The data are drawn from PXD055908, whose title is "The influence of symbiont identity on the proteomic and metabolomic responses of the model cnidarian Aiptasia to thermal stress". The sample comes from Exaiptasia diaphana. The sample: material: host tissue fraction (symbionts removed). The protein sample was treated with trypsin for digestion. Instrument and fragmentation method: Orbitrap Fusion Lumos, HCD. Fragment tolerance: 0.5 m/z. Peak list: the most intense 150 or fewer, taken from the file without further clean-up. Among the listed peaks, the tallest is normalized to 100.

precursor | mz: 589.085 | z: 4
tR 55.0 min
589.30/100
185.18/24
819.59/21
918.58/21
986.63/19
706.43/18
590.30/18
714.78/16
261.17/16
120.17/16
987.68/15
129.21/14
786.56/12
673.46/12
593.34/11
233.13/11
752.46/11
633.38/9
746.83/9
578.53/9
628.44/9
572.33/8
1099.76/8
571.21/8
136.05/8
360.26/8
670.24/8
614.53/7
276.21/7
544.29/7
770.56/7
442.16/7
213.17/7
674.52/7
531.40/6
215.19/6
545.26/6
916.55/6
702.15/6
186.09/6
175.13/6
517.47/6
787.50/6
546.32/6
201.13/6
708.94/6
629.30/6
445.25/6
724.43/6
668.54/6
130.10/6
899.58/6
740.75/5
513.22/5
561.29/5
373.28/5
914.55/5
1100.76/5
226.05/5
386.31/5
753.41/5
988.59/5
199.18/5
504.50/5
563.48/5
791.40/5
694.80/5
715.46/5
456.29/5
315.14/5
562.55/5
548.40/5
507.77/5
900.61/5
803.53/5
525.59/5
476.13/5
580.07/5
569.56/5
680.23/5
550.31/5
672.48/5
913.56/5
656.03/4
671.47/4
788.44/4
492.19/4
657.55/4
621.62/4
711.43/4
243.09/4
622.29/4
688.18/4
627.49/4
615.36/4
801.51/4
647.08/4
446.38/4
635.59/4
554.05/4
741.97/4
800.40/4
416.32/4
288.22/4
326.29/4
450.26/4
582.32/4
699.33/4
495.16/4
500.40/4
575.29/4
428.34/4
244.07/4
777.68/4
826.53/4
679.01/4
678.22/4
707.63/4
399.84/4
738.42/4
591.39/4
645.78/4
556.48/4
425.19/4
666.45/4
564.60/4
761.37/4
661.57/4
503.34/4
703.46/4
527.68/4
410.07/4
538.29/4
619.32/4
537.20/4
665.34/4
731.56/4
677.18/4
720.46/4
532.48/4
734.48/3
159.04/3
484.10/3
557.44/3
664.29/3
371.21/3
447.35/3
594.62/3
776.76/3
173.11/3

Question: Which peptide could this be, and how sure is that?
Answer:
  VLEDLRTNANKISILEQQIR | secure

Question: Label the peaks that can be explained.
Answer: y1 = 175.13; y2 = 288.22; y3 = 416.32; y4 = 544.29; y5 = 673.46; y6 = 786.56; y7 = 899.58; y8 = 986.63; y9 = 1099.76; y10^2 = 614.53; y16^3 = 633.38; y18^3 = 714.78; y19^3 = 752.46; b2 = 213.17; a2 = 185.18; y5 iso1 = 674.52; y6 iso1 = 787.50; y8 iso1 = 987.68; y9 iso1 = 1100.76

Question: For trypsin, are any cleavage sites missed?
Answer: Yes, 2: after R6 and K11.

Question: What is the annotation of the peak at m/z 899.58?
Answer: The identity of the m/z 899.58 peak is y7: the last 7 residues (ILEQQIR), charge 1+.

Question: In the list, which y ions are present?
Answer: y1, y2, y3, y4, y5, y6, y7, y8, y9, y10, y16, y18 and y19.